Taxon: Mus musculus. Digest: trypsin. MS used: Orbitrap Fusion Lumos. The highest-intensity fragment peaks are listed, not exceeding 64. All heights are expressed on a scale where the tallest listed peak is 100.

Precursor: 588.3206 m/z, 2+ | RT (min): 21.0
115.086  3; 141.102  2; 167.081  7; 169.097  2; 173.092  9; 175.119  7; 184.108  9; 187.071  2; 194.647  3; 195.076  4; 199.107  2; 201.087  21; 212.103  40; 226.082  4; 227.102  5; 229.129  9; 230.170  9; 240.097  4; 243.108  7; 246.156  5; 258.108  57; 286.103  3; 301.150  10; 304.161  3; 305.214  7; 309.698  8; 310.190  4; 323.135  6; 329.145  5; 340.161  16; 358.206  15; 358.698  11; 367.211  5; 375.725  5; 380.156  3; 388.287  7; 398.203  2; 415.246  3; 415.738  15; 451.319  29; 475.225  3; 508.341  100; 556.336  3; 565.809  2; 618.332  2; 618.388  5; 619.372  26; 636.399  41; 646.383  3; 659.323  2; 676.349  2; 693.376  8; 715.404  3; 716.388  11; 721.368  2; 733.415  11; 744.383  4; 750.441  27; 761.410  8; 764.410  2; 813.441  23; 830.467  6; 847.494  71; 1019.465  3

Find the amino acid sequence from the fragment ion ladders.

Precursor: m/z 588.3206; charge: 2+; neutral mass: 1174.627 Da.

y ladder as read from the C-terminus, with water plus a proton (19.018) as the base:
y1 451.319: +432.301 = K(+304.21)
y2 508.341: +57.022 = G
y3 636.399: +128.058 = Q
y4 750.441: +114.042 = N
y5 847.494: +97.053 = P
MH+ minus the last y ion: 328.14 = a gap, not read here

b-ion series, N-terminus onward, starting at 1.007 (a proton):
b2 201.087: +200.080 = a gap that fits A + E (order open)
b3 258.108: +57.021 = G
b4 329.145: +71.037 = A

Partial sequence: [200.080]GAPNQGK(tmtpro).

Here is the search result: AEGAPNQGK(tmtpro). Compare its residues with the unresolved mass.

200.080 = AE (calculated 200.080)
Peptide mass: 1174.627 Da (calculated).

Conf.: 99%
Annotated peaks:
- 141.102: int AP-CO
- 169.097: int AP
- 173.092: a2
- 184.108: int PN-CO
- 187.071: int EG
- 201.087: b2
- 212.103: int PN
- 240.097: b3-H2O
- 243.108: int NQ
- 258.108: b3
- 301.150: a4
- 305.214: cleaved tag
- 329.145: b4
- 340.161: int PNQ
- 367.211: y4-NH3++
- 375.725: y4++
- 415.738: y5-NH3++
- 451.319: y1
- 508.341: y2
- 618.388: y3-H2O
- 619.372: y3-NH3
- 636.399: y3
- 733.415: y4-NH3
- 750.441: y4
- 830.467: y5-NH3
- 847.494: y5